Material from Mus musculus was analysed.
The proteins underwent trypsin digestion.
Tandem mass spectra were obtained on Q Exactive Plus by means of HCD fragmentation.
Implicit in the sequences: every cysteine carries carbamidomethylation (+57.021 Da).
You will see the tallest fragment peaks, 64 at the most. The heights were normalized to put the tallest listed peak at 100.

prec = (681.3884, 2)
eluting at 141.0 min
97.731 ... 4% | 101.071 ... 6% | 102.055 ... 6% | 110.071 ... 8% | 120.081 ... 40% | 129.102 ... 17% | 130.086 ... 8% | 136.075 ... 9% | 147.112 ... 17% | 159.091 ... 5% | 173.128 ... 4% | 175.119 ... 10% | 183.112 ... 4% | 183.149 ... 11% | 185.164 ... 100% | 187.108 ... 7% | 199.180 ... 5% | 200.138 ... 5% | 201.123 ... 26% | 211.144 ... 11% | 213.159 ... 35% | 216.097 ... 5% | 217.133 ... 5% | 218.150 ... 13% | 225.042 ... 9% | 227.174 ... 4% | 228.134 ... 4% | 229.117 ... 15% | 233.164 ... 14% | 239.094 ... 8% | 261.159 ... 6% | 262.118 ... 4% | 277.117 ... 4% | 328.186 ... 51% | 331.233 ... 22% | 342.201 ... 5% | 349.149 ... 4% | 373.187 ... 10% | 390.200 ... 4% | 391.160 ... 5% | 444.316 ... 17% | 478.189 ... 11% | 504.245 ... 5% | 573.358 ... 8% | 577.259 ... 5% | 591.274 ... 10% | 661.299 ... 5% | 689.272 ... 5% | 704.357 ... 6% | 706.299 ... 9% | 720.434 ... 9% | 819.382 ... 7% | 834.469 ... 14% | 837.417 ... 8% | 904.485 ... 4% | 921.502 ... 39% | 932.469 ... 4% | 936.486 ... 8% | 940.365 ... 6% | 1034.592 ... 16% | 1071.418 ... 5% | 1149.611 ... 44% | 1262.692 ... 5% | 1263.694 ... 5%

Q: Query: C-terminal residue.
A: The residue is lysine (K).

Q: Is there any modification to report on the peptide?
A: None to report.

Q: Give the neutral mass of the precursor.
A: The calculation (m/z − 1.00728) × 2 returns 1360.762 Da.

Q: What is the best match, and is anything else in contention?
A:
  VLDLSNFEILAK, almost certain, 99%

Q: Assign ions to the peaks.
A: 185.16 a2; 328.19 b3; 1149.61 y10; 120.08 Imm-F; 921.50 y8; 213.16 b2; 201.12 y2-NH3; 331.23 y3; 444.32 y4; 129.10 y1-H2O; 147.11 y1; 1034.59 y9; 229.12 int(LD); 834.47 y7; 218.15 y2; 478.19 int(SNFE); 720.43 y6; 573.36 y5; 130.09 y1-NH3; 102.06 Imm-E; 391.16 int(NFE); 1263.69 y11+i; 1262.69 y11; 200.14 y2-H2O; 342.20 int(LDL); 504.25 int(NFEI); 199.18 int(IL-CO); 349.15 int(SNF); 277.12 int(FE); 262.12 int(NF); 227.17 int(IL); 390.20 int(FEI)

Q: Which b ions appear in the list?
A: b2 and b3.